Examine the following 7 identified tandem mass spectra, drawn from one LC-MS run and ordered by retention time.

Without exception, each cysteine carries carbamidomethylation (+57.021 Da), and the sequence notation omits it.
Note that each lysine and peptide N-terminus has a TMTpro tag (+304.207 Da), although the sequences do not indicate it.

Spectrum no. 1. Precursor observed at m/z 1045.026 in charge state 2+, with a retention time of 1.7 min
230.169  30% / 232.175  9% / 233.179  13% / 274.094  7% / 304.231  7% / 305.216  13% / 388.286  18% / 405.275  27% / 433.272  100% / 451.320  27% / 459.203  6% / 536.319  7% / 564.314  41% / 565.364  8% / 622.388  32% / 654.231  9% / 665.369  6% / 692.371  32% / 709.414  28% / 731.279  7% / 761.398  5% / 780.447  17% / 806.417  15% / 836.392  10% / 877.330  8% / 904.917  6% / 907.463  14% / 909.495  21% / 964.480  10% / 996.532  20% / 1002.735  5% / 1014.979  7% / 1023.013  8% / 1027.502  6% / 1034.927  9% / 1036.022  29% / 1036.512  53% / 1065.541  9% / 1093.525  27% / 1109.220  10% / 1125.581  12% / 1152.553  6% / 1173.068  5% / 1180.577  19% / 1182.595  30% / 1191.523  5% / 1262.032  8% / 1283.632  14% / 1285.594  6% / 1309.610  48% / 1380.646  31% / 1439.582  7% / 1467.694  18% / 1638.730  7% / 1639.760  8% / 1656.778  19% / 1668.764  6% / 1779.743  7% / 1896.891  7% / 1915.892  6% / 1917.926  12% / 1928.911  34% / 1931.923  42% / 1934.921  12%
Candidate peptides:
- QMQNTGESEASGNK, very strong, 99%
Calculated mass: 2088.0403 Da
Bonds covered: 13 of 13
What each peak is: whole tag 305.216, a1 405.275, b1 433.272, y1 451.320, a2 536.319, b2 564.314, y2 565.364, y3 622.388, b3 692.371, y4 709.414, y5 780.447, b4 806.417, b5 907.463, y6 909.495, b6 964.480, y7 996.532, precursor-H2O 2+ 1036.022, precursor-NH3 2+ 1036.512, b7 1093.525, y8 1125.581, b8 1180.577, y9 1182.595, y10 1283.632, b9 1309.610, b10 1380.646, b11 1467.694, b13 1638.730, y13-NH3 1639.760, y13 1656.778

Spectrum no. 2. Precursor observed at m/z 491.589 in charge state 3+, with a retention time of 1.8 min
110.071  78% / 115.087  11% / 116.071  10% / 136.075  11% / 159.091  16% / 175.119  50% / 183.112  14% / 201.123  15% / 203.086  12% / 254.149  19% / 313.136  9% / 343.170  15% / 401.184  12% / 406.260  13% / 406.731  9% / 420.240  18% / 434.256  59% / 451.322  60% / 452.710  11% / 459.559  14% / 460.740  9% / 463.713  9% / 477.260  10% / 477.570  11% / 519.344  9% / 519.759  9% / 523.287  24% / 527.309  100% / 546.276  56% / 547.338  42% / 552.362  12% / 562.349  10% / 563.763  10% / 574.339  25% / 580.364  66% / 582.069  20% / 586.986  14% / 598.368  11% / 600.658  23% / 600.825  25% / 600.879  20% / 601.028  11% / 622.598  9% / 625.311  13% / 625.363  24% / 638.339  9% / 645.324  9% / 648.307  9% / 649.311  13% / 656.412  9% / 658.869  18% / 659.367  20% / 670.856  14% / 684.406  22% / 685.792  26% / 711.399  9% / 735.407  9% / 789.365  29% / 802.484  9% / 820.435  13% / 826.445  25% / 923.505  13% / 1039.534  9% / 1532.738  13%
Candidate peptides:
- EIHQDWANR, very strong, 99%
Calculated mass: 1471.7493 Da
Bonds covered: 6 of 8
What each peak is: immonium H 110.071, immonium W 159.091, y1 175.119, y3-NH3 343.170, a1 406.260, b4 2+ 406.731, b1 434.256, y7 2+ 463.713, a2 519.344, y4 546.276, b2 547.338, a3 656.412, b3 684.406, y6 789.365

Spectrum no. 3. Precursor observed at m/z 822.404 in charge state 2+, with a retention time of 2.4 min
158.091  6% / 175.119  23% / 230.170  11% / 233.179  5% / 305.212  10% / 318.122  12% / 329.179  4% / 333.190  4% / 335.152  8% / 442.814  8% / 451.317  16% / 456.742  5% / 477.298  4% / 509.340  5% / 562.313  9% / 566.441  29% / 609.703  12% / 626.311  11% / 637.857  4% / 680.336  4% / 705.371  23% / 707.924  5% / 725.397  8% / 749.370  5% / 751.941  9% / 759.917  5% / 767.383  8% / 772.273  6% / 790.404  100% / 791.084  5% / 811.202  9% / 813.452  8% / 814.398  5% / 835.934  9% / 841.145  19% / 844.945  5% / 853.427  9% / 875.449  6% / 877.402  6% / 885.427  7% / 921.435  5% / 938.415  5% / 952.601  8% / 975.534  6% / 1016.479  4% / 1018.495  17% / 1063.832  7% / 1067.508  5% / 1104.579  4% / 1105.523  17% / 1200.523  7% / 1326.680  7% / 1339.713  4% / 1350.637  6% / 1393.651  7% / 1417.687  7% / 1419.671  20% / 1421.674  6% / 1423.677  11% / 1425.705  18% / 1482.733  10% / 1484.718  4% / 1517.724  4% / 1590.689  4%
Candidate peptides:
- M(ox)SSPTDASVICR, very strong, 99%
Calculated mass: 1642.7979 Da
Bonds covered: 6 of 11
What each peak is: y1-NH3 158.091, y1 175.119, whole tag 305.212, y2-NH3 318.122, y2 335.152, b3-CH4SO 562.313, b3 626.311, y6 705.371, precursor-CH4SO 2+ 790.404, y8 921.435, y9 1018.495, y10 1105.523

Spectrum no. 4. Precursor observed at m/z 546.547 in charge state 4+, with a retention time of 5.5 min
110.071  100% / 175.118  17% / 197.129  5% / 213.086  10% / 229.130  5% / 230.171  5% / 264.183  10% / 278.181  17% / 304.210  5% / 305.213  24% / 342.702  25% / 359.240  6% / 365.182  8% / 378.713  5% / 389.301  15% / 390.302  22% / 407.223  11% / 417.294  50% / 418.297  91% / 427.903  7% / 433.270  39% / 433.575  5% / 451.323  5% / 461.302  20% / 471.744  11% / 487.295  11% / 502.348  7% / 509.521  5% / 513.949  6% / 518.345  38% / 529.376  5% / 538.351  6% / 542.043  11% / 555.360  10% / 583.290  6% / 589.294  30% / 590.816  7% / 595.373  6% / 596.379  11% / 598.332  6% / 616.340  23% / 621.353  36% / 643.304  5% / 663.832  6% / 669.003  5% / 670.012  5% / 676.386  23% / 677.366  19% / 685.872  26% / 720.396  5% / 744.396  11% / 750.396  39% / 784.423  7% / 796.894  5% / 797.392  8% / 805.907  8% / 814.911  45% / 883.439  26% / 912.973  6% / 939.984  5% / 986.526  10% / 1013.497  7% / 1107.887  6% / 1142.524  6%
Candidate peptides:
- IHEEEVRELQEQLAR, very strong, 99%
Calculated mass: 2182.1667 Da
Bonds covered: 11 of 14
What each peak is: immonium H 110.071, y1 175.118, y2-NH3 229.130, b2 2+ 278.181, whole tag 305.213, b3 2+ 342.702, y3 359.240, a1 390.302, b4 2+ 407.223, b1 418.297, b5 2+ 471.744, y4 487.295, precursor-H2O 4+ 542.043, b2 555.360, y14 3+ 589.294, b7-NH3 2+ 590.816, y5-H2O 598.332, y5 616.340, y10 2+ 621.353, y11-NH3 2+ 677.366, y11 2+ 685.872, b9 2+ 720.396, y6 744.396, y12 2+ 750.396, b10 2+ 784.423, y13-H2O 2+ 805.907, y13 2+ 814.911, y14 2+ 883.439, b12 2+ 912.973, y8 986.526

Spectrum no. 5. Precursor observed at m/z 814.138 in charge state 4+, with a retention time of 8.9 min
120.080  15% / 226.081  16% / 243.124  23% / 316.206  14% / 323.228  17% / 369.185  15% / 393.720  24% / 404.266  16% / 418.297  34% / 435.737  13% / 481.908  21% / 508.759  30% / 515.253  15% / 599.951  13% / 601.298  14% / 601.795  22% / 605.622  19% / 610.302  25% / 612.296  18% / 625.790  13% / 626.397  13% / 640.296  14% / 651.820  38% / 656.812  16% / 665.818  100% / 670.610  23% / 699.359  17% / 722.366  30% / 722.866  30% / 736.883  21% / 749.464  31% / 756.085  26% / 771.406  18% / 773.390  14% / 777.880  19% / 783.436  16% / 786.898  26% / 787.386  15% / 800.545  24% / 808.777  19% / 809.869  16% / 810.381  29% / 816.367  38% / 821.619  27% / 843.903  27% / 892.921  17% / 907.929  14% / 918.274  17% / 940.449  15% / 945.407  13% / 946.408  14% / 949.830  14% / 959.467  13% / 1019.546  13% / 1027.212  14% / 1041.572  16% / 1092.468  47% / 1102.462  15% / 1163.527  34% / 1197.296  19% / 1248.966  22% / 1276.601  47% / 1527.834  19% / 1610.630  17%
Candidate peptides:
- LHACTEEGQLENQVIAFEWDEM(ox)QR, strong, 90%
Calculated mass: 3252.5141 Da
Bonds covered: 10 of 23
What each peak is: immonium F 120.080, b4 2+ 393.720, b1 418.297, b6 2+ 508.759, y4-CH4SO 515.253, b8 2+ 601.795, b3 626.397, b9-H2O 2+ 656.812, b9 2+ 665.818, b10 2+ 722.366, b10 2+ isotope 722.866, b11-H2O 2+ 777.880, b11 2+ 786.898, precursor-NH3 4+ 809.869, y6-CH4SO 816.367, b12 2+ 843.903, b13 2+ 907.929, y7-CH4SO 945.407, y7-CH4SO isotope 946.408, y8-CH4SO 1092.468, y10-CH4SO 1276.601

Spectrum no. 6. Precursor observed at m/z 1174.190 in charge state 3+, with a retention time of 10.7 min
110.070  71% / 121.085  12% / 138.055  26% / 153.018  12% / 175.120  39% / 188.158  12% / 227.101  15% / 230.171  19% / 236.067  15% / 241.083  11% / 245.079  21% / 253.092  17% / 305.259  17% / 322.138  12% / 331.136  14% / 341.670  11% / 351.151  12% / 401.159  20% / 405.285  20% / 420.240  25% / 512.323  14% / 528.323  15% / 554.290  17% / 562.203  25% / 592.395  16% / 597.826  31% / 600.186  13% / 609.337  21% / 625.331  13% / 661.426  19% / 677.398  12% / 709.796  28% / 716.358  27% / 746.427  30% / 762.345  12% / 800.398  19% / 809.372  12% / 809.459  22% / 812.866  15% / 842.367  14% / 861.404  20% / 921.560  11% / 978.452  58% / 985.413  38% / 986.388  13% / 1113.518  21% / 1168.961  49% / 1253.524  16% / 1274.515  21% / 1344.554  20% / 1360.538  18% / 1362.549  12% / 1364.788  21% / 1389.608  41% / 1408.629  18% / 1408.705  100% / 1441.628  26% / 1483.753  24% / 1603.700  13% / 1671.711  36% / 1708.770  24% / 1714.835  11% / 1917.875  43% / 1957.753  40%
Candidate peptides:
- DFDCCCLSLQPCHDPVVTPDGYLYER, strong, 90%
Calculated mass: 3519.5528 Da
Bonds covered: 9 of 25
What each peak is: immonium H 110.070, y1 175.120, b1 420.240, y6 800.398, b4 842.367, y9 1113.518, b8-H2O 1344.554, b8 1362.549, b21 2+ 1389.608, y12 1408.705, b10 1603.700, y16 1917.875

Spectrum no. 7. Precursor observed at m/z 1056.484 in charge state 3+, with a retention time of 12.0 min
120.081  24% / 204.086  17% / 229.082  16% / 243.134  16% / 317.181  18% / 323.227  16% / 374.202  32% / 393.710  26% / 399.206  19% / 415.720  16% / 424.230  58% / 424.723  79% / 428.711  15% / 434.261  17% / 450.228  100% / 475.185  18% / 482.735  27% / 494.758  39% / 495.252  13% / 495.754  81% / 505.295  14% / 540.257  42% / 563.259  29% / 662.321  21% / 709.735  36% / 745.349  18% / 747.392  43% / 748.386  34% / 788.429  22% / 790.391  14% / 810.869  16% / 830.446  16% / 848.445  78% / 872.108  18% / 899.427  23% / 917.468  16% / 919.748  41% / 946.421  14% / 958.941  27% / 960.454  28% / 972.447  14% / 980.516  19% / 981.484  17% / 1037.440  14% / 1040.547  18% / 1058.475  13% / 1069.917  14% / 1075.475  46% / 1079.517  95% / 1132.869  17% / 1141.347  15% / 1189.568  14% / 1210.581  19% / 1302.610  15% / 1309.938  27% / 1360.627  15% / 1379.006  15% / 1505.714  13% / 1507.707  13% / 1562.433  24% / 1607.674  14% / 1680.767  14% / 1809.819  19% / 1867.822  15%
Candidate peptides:
- EAQNTCAMLTTFNEIDM(ox)SNIQEMR, strong, 85%
- EAQNTCAM(ox)LTTFNEIDMSNIQEMR, very weak, 5%
The peaks do not settle the modification site.
Calculated mass: 3166.4364 Da
Bonds covered: 7 of 23
What each peak is (first sequence): immonium F 120.081, b1 434.261, b2 505.295, y4 563.259, b4 747.392, y6 790.391, b5-H2O 830.446, b5 848.445, y8-CH4SO 960.454, b7 1079.517, b11-H2O 1507.707

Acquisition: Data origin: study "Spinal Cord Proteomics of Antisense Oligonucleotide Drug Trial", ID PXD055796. The sample originates from Homo sapiens. Sample details: run type: fraction series; material: spinal cord tissue; extract: high-pH reversed-phase peptide fraction; fraction: 57. The digest was prepared with trypsin. Mass spectrometer Orbitrap Astral, fragmentation HCD.